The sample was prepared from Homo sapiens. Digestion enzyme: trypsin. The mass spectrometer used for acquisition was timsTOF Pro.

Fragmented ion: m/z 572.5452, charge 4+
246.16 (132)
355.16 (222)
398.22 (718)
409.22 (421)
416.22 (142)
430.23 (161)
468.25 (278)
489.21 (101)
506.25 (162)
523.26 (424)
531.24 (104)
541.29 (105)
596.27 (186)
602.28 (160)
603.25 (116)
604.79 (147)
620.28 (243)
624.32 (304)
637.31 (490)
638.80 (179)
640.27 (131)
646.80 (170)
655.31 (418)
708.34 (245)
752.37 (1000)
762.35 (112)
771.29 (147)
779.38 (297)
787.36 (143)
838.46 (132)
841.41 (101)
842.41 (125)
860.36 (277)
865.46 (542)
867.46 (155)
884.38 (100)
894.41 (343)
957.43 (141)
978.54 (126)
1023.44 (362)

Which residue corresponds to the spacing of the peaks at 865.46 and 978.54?
The interval measures 113.08 and matches leucine or isoleucine (L/I), residue mass 113.08.

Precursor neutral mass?
It comes to 2286.152 Da, via (m/z − 1.00728) × 4.

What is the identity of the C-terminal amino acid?
R = arginine.

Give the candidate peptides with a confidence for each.
LFHPEQLITGKEDAANNYAR
ID confidence: 99%

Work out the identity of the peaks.
mz,ion
246.16,y(2) +AR
409.22,y(3) +Y
523.26,y(4) +N
637.31,y(5) +N
708.34,y(6) +A
779.38,y(7) +A
894.41,y(8) +D
1023.44,y(9) +E
604.79,y(11)^2 +GK
655.31,y(12)^2 +T
398.22,b(3) +LFH
624.32,b(5) +PE
752.37,b(6) +Q
865.46,b(7) +L
978.54,b(8) +I
620.28,y(5)-17
762.35,y(7)-17
596.27,y(11)-17^2
646.80,y(12)-17^2
355.16,int(PEQ)
416.22,int(TGKE)
468.25,int(PEQL)